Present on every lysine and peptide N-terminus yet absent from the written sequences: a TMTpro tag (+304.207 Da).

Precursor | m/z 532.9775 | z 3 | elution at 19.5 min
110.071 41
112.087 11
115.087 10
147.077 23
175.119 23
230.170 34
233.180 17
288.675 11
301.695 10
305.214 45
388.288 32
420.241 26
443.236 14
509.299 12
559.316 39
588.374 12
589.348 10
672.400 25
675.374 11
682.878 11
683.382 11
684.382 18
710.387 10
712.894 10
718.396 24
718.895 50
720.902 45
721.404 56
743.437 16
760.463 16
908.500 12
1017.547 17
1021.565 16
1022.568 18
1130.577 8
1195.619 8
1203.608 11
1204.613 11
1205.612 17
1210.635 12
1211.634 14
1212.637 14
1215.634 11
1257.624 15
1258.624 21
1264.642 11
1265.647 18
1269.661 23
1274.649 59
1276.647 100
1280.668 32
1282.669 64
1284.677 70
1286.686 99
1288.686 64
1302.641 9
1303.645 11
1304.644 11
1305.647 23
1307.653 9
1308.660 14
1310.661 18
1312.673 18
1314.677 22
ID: DRIAKEEGA (high, 90%)
Mass error: -1.3 ppm; Source protein: Large ribosomal subunit protein uL3 (RPL3, P39023); Residues: 395-403; Stretches of unproven order: K5-E7, G8-A9
What each peak is: y2 at 147.077, y6 at 908.500, y8^2+ at 589.348, b1 at 420.241, b2^2+ at 288.675, b4 at 760.463, b2-NH3 at 559.316, b3-NH3 at 672.400, b4-NH3 at 743.437, b5-NH3^2+ at 588.374, imm. R-NH3 at 112.087, intact tag at 305.214

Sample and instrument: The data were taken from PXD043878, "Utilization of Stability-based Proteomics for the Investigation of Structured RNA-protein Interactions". The sample was taken from Homo sapiens. Sample conditions: strain: LNCaP; material: nuclear lysate. Peptides were produced with trypsin as the protease. The instrument in this experiment was Orbitrap Exploris 480; ions were fragmented by HCD.